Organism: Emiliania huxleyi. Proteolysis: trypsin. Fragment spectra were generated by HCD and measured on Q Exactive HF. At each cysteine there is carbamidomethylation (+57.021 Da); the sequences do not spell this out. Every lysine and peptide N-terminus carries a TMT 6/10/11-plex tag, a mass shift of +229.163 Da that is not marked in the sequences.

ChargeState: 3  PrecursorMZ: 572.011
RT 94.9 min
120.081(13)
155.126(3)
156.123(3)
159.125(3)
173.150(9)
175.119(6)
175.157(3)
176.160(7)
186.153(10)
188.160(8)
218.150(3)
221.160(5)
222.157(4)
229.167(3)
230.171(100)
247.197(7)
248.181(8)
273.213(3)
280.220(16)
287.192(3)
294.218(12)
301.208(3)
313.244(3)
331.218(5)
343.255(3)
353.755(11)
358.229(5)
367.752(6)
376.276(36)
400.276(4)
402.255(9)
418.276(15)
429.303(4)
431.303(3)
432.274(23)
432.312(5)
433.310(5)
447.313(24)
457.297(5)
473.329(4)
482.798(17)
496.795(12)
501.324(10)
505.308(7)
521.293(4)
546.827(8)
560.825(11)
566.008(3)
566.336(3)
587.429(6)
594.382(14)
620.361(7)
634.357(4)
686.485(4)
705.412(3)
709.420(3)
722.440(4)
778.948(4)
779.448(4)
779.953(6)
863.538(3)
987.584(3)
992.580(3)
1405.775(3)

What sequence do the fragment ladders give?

Precursor (3+) at m/z 572.011: neutral mass 1713.011 Da.

Start at 19.018 (water plus a proton) and follow the y series from the C-terminus:
y1 376.276: +357.258 = K(+229.16)
y2 447.313: +71.037 = A
y3 594.382: +147.069 = F
y4 722.440: +128.058 = Q
The whole peptide (MH+) lies 991.58 above the last y ion, matching an unassigned stretch

b series, N-terminal end first, starting from the mass of a proton (1.007):
b1 587.429: +586.422 = K(+229.16) with the terminal +229.16
b3 863.538: +276.109 = a gap consistent with E + F
b4 992.580: +129.042 = E

What the steps support is K<276.109>EQFAK; they leave the rest open.

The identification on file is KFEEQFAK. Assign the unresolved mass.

Gap 276.109 -> FE (276.111)
Its calculated mass is 1713.007 Da, and the precursor gives 1713.011.

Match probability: 99%
Explained peaks:
whole tag	230.17
y1	376.28
y2	447.31
b3 2+	432.27
y3	594.38
immonium F	120.08
b4 2+	496.80
b1 2+	294.22
b5 2+	560.83
b2 2+	367.75
b1	587.43
b6 2+	634.36
y2-H2O	429.30
y4	722.44
b4	992.58
y4-NH3	705.41
b3	863.54
parent-NH3 3+	566.34
parent-H2O 3+	566.01